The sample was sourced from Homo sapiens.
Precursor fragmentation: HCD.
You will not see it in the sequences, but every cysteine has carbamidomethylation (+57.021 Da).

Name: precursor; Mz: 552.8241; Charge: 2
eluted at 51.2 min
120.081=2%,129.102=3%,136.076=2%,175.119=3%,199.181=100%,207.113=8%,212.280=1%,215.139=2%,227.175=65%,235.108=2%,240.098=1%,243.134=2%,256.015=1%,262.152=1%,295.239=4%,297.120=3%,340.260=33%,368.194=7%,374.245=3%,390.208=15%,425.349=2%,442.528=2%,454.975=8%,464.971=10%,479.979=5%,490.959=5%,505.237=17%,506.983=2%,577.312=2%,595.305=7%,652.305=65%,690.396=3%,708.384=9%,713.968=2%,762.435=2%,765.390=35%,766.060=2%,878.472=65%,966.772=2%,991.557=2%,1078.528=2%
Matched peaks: 120.081 = imm(F) | 175.119 = y1+ | 199.181 = a2+ | 227.175 = b2+ | 262.152 = y2+ | 340.260 = b3+ | 374.245 = int. LLF | 390.208 = y3+ | 505.237 = y4+ | 652.305 = y5+ | 765.390 = y6+ | 878.472 = y7+ | 991.557 = y8+
Possible identities:
  LILLFDQSR (confident)
Matched intensity: 80%
Precursor neutral mass: 1103.634 Da